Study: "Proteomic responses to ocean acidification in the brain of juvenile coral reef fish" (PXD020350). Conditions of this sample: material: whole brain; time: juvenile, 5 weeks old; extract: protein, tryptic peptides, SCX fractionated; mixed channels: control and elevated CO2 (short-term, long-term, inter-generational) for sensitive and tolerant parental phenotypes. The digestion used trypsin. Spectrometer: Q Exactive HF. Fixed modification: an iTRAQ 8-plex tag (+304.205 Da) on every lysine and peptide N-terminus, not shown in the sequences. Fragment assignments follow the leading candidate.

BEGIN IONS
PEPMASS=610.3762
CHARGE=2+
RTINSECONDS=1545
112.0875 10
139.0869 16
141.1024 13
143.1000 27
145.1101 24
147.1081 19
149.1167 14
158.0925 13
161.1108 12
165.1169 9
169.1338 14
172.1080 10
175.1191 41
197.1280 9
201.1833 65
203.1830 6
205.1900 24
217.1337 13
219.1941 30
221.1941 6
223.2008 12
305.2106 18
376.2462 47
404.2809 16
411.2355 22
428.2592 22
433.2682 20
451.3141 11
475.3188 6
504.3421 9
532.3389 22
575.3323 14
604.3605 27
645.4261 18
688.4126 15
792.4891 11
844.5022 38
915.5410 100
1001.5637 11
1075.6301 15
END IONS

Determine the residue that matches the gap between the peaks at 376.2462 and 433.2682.
A residue mass of 57.0215, that of glycine (G), matches the observed gap of 57.0220.

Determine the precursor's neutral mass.
1218.738 Da [(m/z − 1.00728) × 2].

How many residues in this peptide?
9 residues.

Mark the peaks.
m/z 376.2462: b1
m/z 175.1191: y1
m/z 844.5022: y8
m/z 411.2355: y4-NH3
m/z 532.3389: b3
m/z 428.2592: y4
m/z 433.2682: b2
m/z 305.2106: cleaved tag
m/z 645.4261: b4
m/z 688.4126: y6
m/z 575.3323: y5
m/z 158.0925: y1-NH3
m/z 792.4891: b5
m/z 112.0875: imm(R-NH3)
m/z 504.3421: a3

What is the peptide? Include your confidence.
1. AGVIFPVGR: 99%

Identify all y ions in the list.
y1, y4, y5, y6 and y8.

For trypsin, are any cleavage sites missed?
It has none.

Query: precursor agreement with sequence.
Since the calculated m/z is 610.3768, the error works out to -1.1 ppm.

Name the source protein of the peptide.
Core histone macro-H2A (A0A3Q1GRN5), residues 19 to 27; the same sequence is also encoded elsewhere (other genes: 2).